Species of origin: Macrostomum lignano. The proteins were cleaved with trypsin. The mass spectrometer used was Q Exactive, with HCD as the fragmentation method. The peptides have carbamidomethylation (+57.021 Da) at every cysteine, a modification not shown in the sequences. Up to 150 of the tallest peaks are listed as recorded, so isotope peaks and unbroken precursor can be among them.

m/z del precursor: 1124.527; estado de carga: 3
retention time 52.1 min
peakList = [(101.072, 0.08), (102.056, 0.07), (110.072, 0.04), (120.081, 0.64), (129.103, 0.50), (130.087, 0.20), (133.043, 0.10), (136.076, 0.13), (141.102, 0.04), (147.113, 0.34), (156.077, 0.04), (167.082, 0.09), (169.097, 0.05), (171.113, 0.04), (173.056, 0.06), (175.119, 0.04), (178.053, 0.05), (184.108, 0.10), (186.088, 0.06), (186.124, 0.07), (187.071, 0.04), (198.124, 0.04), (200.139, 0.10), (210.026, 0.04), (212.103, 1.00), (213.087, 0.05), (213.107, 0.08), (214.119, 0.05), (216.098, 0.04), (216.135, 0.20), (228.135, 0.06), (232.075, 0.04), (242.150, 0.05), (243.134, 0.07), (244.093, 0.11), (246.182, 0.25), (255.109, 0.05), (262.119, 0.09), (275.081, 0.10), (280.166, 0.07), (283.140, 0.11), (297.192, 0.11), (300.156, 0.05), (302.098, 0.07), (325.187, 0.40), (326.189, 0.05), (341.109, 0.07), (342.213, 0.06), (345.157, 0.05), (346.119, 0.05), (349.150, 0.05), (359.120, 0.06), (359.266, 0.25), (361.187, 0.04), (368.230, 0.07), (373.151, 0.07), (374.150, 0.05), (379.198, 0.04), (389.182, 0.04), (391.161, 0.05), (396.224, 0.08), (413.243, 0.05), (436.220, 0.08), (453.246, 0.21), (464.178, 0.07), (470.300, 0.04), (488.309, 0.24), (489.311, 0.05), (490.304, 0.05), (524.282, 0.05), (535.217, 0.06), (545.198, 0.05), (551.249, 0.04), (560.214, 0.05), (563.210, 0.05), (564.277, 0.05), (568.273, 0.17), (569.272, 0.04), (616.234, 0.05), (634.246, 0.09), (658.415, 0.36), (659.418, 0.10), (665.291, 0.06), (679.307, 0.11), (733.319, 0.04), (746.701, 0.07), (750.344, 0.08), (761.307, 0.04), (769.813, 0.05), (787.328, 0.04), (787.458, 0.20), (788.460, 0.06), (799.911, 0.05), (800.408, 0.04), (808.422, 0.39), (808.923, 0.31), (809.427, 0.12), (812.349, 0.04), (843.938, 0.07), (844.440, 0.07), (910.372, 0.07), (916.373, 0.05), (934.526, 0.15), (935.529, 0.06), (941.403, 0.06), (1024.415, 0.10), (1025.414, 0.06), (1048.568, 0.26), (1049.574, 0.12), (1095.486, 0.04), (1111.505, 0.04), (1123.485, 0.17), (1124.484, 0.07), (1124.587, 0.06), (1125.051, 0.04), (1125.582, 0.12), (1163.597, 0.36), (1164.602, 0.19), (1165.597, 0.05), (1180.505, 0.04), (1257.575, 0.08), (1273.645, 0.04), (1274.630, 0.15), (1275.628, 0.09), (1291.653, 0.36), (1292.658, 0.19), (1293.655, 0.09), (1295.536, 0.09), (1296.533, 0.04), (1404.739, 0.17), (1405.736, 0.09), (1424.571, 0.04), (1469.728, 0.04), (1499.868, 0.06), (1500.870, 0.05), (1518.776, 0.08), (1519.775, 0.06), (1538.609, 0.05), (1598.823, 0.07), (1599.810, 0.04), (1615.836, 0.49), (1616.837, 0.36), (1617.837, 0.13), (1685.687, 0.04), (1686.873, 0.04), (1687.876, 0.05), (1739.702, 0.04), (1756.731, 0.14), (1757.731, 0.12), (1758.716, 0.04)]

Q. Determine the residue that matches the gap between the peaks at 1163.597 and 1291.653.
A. Between the peaks lies a gap of 128.056, matching glutamine (Q), for which the residue mass is 128.059.

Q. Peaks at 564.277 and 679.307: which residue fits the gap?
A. Observed difference: 115.030. Matching residue: aspartate (D). Residue mass: 115.027.

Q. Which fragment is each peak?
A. 147.113 (y1 +K), 246.182 (y2 +V), 359.266 (y3 +L), 488.309 (y4 +E), 658.415 (y6 +GL), 787.458 (y7 +E), 934.526 (y8 +F), 1048.568 (y9 +N), 1163.597 (y10 +D), 1291.653 (y11 +Q), 1404.739 (y12 +I), 1518.776 (y13 +N), 1615.836 (y14 +P), 808.422 (y14 2+), 1686.873 (y15 +A), 843.938 (y15 2+), 216.135 (b2 +SK), 379.198 (b3 +Y), 436.220 (b4 +G), 564.277 (b5 +Q), 679.307 (b6 +D), 750.344 (b7 +A), 910.372 (b8 +C), 1024.415 (b9 +N), 1180.505 (b11 +VG), 1295.536 (b12 +D), 1424.571 (b13 +E), 1538.609 (b15 +GG), 769.813 (b15 2+), 1685.687 (b16 +F), 1756.731 (b17 +A), 129.103 (y1-H2O), 130.087 (y1-NH3), 470.300 (y4-H2O), 1273.645 (y11-H2O), 1274.630 (y11-NH3), 799.911 (y14-NH3 2+), 198.124 (b2-H2O), 361.187 (b3-H2O), 733.319 (b7-NH3), 761.307 (b15-NH3 2+), 1739.702 (b17-NH3), 141.102 (internal-AP-CO), 169.097 (internal-AP), 171.113 (internal-GL), 173.056 (internal-GD), 184.108 (internal-PN-CO), 186.088 (internal-GQ), 186.124 (internal-NV-CO), 187.071 (internal-DA), 200.139 (internal-NI-CO), 212.103 (internal-PN), 214.119 (internal-NV), 216.098 (internal-QD-CO), 228.135 (internal-NI), 232.075 (internal-AC), 242.150 (internal-IQ), 243.134 (internal-LE), 244.093 (internal-QD), 262.119 (internal-NF), 275.081 (internal-CN), 283.140 (internal-APN), 300.156 (internal-EGL), 302.098 (internal-GDE), 325.187 (internal-PNI), 346.119 (internal-ACN), 349.150 (internal-YGQ), 359.120 (internal-GDEG), 373.151 (internal-NFE-H2O), 374.150 (internal-CNV), 391.161 (internal-NFE), 396.224 (internal-APNI), 413.243 (internal-GLEL), 453.246 (internal-PNIQ), 464.178 (internal-YGQD), 568.273 (internal-PNIQD), 101.072 (imm Q), 102.056 (imm E), 120.081 (imm F), 133.043 (imm C(cam)), 136.076 (imm Y), 213.107 (internal-PN iso1), 326.189 (internal-PNI iso1), 489.311 (y4 iso1), 569.272 (internal-PNIQD iso1), 659.418 (y6 iso1), 788.460 (y7 iso1), 800.408 (y14-NH3 2+ iso1), 808.923 (y14 2+ iso1), 809.427 (y14 2+ iso2), 844.440 (y15 2+ iso1), 935.529 (y8 iso1), 1025.414 (b9 iso1), 1049.574 (y9 iso1), 1164.602 (y10 iso1), 1165.597 (y10 iso2), 1275.628 (y11-NH3 iso1), 1292.658 (y11 iso1), 1293.655 (y11 iso2), 1296.533 (b12 iso1), 1405.736 (y12 iso1), 1519.775 (y13 iso1), 1616.837 (y14 iso1), 1617.837 (y14 iso2), 1687.876 (y15 iso1), 1757.731 (b17 iso1)

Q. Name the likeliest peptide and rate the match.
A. SKYGQDACNVGDEGGFAPNIQDNFEGLELVK
Certainty: confident

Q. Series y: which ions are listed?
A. y1, y2, y3, y4, y6, y7, y8, y9, y10, y11, y12, y13, y14 and y15.